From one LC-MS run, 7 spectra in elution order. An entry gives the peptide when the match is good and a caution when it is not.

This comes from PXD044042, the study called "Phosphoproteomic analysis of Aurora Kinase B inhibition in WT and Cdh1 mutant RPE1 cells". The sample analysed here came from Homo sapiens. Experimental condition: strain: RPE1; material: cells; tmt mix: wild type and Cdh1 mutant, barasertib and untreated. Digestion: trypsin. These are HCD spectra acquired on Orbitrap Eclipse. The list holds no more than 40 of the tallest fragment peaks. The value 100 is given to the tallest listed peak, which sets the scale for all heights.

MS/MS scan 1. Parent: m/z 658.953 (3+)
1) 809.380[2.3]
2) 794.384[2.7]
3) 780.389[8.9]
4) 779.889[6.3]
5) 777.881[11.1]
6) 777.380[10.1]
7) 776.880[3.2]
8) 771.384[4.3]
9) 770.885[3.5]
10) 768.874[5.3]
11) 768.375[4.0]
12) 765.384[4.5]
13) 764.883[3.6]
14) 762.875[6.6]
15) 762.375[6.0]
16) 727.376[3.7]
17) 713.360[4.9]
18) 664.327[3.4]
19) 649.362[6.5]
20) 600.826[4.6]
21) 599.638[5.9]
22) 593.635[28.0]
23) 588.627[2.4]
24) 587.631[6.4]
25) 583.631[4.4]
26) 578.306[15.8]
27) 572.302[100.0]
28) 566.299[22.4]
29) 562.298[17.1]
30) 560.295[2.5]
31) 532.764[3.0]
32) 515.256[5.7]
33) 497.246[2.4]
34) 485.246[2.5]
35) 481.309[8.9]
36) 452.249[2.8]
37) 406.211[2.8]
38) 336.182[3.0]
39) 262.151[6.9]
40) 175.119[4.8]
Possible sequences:
- [TMTpro]-M[Oxidation]FGGPGTAS[Phospho]RPSS[Phospho]SR (35%)
- [TMTpro]-M[Oxidation]FGGPGTAS[Phospho]RPS[Phospho]SSR (20%)
- [TMTpro]-M[Oxidation]FGGPGT[Phospho]ASRPSS[Phospho]SR (15%)
- [TMTpro]-M[Oxidation]FGGPGT[Phospho]ASRPS[Phospho]SSR (10%)
Annotation, assuming the first: y1 at 175.12, y2 at 262.15, b1 at 452.25, b4 at 713.36, y5-98 at 515.26, y6-98^2 at 336.18, b4-64 at 649.36

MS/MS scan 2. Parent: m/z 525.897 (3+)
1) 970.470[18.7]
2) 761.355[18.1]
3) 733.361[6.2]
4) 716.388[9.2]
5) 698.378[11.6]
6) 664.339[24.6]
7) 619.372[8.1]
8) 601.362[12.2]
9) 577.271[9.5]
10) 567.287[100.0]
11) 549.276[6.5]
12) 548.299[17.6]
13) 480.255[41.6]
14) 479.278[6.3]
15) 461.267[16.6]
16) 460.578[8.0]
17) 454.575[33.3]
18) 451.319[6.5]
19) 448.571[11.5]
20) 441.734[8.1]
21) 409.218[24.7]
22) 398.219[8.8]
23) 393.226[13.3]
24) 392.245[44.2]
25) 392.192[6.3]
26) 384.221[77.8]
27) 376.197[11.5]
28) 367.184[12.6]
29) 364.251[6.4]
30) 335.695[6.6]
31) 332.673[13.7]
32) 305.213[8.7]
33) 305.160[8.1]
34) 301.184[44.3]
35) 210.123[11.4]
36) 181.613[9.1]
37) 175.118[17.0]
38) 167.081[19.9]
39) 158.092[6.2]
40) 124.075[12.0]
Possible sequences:
- [TMTpro]-SSS[Phospho]VS[Phospho]PSASFR (90%)
- [TMTpro]-SS[Phospho]SVS[Phospho]PSASFR (5%)
Mods: a TMTpro tag on the N-terminus, phosphorylation on S3 and phosphorylation on S5
Annotation, assuming the first: y1 at 175.12, y3 at 409.22, y4 at 480.26, y5 at 567.29, y6 at 664.34, y6^2 at 332.67, b1 at 392.25, b2 at 479.28, y1-17 at 158.09, y2-17 at 305.16, y3-17 at 392.19, y5-18 at 549.28, y7-98 at 733.36, y7-98^2 at 367.18, b2-18 at 461.27, b3-98 at 548.30, a1 at 364.25, tag ion at 305.21

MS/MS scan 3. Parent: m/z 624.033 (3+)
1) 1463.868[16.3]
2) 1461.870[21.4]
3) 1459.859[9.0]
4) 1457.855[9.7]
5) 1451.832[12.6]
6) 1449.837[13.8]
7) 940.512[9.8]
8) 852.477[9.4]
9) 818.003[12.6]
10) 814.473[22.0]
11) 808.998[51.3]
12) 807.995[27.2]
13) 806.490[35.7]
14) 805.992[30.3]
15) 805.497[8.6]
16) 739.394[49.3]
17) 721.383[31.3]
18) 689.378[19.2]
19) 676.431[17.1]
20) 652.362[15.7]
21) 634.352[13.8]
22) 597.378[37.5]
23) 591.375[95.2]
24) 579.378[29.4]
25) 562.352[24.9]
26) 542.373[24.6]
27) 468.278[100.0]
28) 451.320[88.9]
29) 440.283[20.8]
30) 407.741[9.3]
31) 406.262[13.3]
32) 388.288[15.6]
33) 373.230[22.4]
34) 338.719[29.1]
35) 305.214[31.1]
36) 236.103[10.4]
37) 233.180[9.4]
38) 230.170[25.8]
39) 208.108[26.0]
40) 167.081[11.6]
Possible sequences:
- [TMTpro]-TVS[Phospho]DSIK[TMTpro]K[TMTpro] (85%)
Mods: a TMTpro tag on the N-terminus, phosphorylation on S3, a TMTpro tag on K7 and a TMTpro tag on K8
Annotation: y1 at 451.32, y4^2 at 542.37, b1 at 406.26, b4-98 at 689.38, precursor-98^3 at 591.38, tag ion at 305.21

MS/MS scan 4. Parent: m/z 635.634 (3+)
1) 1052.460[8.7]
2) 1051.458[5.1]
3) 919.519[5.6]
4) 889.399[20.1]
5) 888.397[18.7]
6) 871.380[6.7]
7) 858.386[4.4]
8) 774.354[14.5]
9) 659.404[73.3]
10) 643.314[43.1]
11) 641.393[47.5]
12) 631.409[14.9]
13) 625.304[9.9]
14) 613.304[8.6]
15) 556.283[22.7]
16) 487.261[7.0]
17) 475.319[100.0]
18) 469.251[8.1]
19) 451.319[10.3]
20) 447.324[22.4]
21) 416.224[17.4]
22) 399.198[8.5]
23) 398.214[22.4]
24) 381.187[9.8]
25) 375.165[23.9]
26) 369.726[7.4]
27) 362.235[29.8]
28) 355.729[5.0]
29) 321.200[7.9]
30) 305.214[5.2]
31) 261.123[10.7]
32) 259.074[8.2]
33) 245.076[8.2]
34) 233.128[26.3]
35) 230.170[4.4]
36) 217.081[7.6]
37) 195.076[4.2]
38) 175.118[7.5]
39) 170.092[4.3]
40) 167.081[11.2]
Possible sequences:
- [TMTpro]-GLPSPYNMSS[Phospho]APGSR (95%)
Mods: a TMTpro tag on the N-terminus and phosphorylation on S10
Annotation: y1 at 175.12, y4 at 416.22, y5 at 487.26, b1 at 362.24, b2 at 475.32, b4 at 659.40, b6 at 919.52, y4-18 at 398.21, y4-17 at 399.20, y5-18 at 469.25, y6-98 at 556.28, y7-98 at 643.31, y8-98 at 774.35, y9-98 at 888.40, y10-98 at 1051.46, b4-18 at 641.39, a2 at 447.32, a4 at 631.41, int PY-28 at 233.13, int PY at 261.12, int PYN at 375.17, tag ion at 305.21, y9-98 isotope at 889.40

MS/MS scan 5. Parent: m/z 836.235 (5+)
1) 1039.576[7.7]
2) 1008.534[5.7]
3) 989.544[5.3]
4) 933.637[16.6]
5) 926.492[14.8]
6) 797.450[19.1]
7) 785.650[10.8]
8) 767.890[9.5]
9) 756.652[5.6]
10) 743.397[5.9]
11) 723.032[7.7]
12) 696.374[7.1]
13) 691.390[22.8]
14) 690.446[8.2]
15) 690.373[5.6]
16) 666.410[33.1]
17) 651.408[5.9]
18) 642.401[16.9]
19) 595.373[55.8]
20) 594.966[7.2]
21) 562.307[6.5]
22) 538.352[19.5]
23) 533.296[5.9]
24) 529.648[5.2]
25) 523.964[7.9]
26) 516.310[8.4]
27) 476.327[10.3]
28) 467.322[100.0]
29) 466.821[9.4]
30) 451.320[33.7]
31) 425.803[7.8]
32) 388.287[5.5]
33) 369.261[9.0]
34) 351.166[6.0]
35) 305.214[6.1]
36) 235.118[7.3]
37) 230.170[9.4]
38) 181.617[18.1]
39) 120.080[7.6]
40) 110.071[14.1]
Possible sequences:
- [TMTpro]-K[TMTpro]IT[Phospho]PPSS[Phospho]PHSLTSTLVSLGHEEALEMAGSK[TMTpro] (40%)
- [TMTpro]-K[TMTpro]IT[Phospho]PPSSPHS[Phospho]LTSTLVSLGHEEALEMAGSK[TMTpro] (10%)
- [TMTpro]-K[TMTpro]IT[Phospho]PPS[Phospho]SPHSLTSTLVSLGHEEALEMAGSK[TMTpro] (10%)
- [TMTpro]-K[TMTpro]IT[Phospho]PPSSPHSLTS[Phospho]TLVSLGHEEALEMAGSK[TMTpro] (5%)
Annotation, assuming the first: y1 at 451.32, y2 at 538.35, y3 at 595.37, y4 at 666.41, y5 at 797.45, y6 at 926.49, y7 at 1039.58, b1^2 at 369.26, b2^2 at 425.80, b3^2 at 516.31, b3-98 at 933.64, b3-98^2 at 467.32, b7-98^2 at 691.39, int PH at 235.12, immonium H at 110.07, tag ion at 305.21

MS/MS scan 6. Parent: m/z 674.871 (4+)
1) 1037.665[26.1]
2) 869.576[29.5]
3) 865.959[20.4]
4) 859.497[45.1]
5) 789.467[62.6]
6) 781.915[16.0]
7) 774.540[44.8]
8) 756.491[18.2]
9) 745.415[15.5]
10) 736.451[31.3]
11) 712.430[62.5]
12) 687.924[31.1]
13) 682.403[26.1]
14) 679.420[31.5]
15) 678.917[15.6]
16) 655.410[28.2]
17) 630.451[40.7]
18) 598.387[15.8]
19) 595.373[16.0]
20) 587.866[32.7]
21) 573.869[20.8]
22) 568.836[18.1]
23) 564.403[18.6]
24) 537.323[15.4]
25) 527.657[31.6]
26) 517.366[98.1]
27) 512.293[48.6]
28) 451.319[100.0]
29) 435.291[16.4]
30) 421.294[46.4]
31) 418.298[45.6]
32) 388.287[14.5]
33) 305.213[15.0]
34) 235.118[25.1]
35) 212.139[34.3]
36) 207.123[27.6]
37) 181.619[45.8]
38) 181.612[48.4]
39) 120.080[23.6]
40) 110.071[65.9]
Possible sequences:
- [TMTpro]-LVIGS[Phospho]LPAHLSPHMFGGFK[TMTpro] (99%)
Mods: a TMTpro tag on the N-terminus, phosphorylation on S5 and a TMTpro tag on K19
Annotation: y1 at 451.32, y2 at 598.39, y3 at 655.41, y4 at 712.43, y5 at 859.50, b1 at 418.30, b2 at 517.37, b3 at 630.45, b5-98 at 756.49, b6-98 at 869.58, b8-98 at 1037.67, b9-98^2 at 587.87, b11-98^2 at 687.92, b12-98^2 at 736.45, int PH-28 at 207.12, int PH at 235.12, immonium H at 110.07, immonium F at 120.08, tag ion at 305.21

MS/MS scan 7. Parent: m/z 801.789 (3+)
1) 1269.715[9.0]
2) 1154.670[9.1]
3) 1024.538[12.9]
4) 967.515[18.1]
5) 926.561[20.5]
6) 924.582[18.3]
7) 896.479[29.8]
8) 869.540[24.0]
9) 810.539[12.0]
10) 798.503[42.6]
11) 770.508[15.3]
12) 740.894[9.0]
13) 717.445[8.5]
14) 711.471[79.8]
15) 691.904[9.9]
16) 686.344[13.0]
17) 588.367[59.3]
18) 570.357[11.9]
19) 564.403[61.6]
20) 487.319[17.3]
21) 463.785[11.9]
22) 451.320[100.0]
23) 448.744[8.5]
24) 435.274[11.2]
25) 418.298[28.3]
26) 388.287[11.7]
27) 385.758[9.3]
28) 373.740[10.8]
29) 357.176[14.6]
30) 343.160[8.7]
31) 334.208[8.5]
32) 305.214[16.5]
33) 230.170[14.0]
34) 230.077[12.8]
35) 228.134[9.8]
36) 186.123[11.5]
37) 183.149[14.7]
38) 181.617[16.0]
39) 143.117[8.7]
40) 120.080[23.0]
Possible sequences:
- [TMTpro]-LS[Phospho]TPIAGLDNINVFLK[TMTpro] (65%)
- [TMTpro]-LST[Phospho]PIAGLDNINVFLK[TMTpro] (30%)
Annotation, assuming the first: y1 at 451.32, y2 at 564.40, y3 at 711.47, y4 at 810.54, y5 at 924.58, b1 at 418.30, b3 at 686.34, b5 at 896.48, b6 at 967.52, b7 at 1024.54, b2-98 at 487.32, b3-98 at 588.37, b5-98 at 798.50, b6-98 at 869.54, b7-98 at 926.56, b9-98 at 1154.67, int NI at 228.13, int DN at 230.08, int LDN at 343.16, int AGLD at 357.18, immonium F at 120.08, tag ion at 305.21